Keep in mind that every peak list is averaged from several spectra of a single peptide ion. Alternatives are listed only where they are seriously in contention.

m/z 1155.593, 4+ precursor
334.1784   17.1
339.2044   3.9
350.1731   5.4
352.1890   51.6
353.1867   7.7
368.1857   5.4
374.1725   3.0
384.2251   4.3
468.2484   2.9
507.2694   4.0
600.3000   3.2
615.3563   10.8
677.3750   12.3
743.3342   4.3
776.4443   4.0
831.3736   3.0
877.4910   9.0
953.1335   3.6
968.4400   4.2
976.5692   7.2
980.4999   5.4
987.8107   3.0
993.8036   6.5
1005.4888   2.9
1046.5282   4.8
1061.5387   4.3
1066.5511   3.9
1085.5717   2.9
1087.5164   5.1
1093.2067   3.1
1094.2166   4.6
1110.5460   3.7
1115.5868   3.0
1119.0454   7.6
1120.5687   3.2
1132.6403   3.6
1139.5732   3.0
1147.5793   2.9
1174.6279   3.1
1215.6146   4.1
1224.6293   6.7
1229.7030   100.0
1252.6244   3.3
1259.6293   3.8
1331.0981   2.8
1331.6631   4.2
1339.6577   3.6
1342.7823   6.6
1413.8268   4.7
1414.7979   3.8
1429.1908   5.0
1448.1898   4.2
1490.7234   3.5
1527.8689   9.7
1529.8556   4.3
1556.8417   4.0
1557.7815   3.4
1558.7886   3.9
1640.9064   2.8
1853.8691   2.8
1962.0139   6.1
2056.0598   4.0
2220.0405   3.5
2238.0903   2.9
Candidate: QGVVTDN(+0.98)GNVILDVHGM(+15.99)EILDPIAM(+15.99)ENAINAIPGVVTVGLFANR (75%); else QGVVTDNGN(+0.98)VILDVHGM(+15.99)EILDPIAM(+15.99)ENAINAIPGVVTVGLFANR (15%)
Too few site-determining ions to place the modification firmly.
Protein: Ribose-5-phosphate isomerase A (rpiA, P0A7Z0) | Location: 158-201 | Organism: Escherichia coli
Fragment matches (first sequence): 1229.70 -> y12, 677.38 -> y6, 615.36 -> y12^2, 1527.87 -> y15, 877.49 -> y8, 1119.05 -> b21^2, 976.57 -> y9, 1342.78 -> y13, 1413.83 -> y14, 1061.54 -> b20^2, 384.23 -> b4, 968.44 -> b10-17, 507.27 -> y4, 776.44 -> y7, 339.20 -> int AIPG, 1259.63 -> b24^2, 1132.64 -> y11, 2220.04 -> b21-17, 600.30 -> b6, 468.25 -> b5-17

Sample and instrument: Sample origin: Escherichia coli. Ions fragmented via HCD.